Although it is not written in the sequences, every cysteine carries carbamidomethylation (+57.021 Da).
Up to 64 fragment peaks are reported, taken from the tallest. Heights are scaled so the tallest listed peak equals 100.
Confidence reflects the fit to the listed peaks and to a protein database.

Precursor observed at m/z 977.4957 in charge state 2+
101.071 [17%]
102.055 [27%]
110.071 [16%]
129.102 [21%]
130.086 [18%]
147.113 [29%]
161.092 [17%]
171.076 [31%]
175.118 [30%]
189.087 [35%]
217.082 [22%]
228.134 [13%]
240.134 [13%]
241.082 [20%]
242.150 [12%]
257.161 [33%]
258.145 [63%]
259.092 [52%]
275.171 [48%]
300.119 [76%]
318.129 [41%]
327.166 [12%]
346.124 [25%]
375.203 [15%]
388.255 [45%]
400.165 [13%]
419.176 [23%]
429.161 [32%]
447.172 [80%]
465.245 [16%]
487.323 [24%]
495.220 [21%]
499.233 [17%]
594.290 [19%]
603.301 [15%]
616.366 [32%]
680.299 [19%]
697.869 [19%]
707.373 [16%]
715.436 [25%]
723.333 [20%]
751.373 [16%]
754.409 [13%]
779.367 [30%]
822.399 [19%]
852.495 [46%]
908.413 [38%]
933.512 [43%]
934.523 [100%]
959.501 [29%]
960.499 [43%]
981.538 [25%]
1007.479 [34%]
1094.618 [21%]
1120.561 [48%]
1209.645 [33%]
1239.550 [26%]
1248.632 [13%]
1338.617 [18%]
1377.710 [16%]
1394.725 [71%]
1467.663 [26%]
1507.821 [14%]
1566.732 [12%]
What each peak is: Imm-Q at 101.071, Imm-E at 102.055, Imm-H at 110.071, y1-18 at 129.102, y1-17 at 130.086, y1 at 147.113, a2 at 161.092, b2-18 at 171.076, b2 at 189.087, internal SE at 217.082, internal EE-18 at 241.082, internal LQ at 242.150, y2-18 at 257.161, y2-17 at 258.145, internal EE at 259.092, y2 at 275.171, b3-18 at 300.119, b3 at 318.129, internal SEE at 346.124, y3 at 388.255, a4 at 419.176, b4-18 at 429.161, b4 at 447.172, internal HVEV at 465.245, y4 at 487.323, internal DLEH at 495.220, y5 at 616.366, y12^2 at 697.869, y6 at 715.436, y13^2 at 754.409, y7 at 852.495, y8 at 981.538, y9 at 1094.618, y10 at 1209.645, b11 at 1239.550, b12 at 1338.617, y12-17 at 1377.710, y12 at 1394.725, b13 at 1467.663, y13 at 1507.821, b14 at 1566.732
Suggested sequence: TSEELGQDLEHVEVLQK
ID confidence: very strong
Modified residues: none; Precursor error: +4.0 ppm; Explained intensity: 67%; Bond coverage: 14 of 16; From protein: Spectrin alpha chain, non-erythrocytic 1 (SPTAN1, Q13813); Protein positions: 173-189; Measured neutral mass: 1952.977 Da; Residues whose order the peaks leave open: T1-S2, G6-Q7

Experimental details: Organism: Homo sapiens. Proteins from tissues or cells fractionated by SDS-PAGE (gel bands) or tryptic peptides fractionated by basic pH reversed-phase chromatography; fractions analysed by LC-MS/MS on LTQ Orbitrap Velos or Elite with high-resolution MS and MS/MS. Conditions of this sample: clinical group: histologically normal; time: adult; material: lung; extract: basic reversed-phase peptide fractionation; method: basic reversed-phase fractionation, LTQ Orbitrap Velos; fraction: 23. Fragmentation was carried out by HCD.